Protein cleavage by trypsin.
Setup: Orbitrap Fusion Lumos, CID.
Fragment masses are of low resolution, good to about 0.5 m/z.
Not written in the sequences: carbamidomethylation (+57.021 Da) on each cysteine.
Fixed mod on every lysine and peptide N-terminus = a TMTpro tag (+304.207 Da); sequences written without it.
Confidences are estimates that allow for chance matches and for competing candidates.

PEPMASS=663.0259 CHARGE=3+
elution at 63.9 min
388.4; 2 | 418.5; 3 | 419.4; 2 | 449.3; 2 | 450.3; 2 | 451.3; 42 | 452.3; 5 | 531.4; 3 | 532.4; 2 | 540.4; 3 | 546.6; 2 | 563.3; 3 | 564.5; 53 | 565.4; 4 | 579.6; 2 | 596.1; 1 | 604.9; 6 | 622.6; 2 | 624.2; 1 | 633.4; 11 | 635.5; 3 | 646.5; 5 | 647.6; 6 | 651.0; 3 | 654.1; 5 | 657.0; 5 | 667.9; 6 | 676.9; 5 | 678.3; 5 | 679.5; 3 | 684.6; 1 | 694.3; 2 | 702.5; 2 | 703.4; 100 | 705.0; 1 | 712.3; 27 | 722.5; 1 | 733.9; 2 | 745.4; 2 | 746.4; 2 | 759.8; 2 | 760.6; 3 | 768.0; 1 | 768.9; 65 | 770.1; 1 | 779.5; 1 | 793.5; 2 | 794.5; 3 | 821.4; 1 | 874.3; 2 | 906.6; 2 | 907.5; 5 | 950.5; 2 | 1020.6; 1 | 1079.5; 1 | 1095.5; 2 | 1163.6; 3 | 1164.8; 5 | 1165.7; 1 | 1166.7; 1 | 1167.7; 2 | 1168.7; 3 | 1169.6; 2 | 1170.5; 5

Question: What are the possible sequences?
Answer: GSPFQEEEGSALK
Confidence: high, 99%
Also possible: nothing close

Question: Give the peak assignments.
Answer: 703.4 (b_11-H2O++) | 768.9 (b_12++) | 564.5 (y_2) | 451.3 (y_1) | 712.3 (b_11++ or y_10-H2O++) | 633.4 (b_9++) | 604.9 (b_8++) | 676.9 (b_10++) | 452.3 (y_1 isotope) | 565.4 (y_2 isotope) | 540.4 (b_7++) | 635.5 (y_3)

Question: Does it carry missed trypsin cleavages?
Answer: No, none.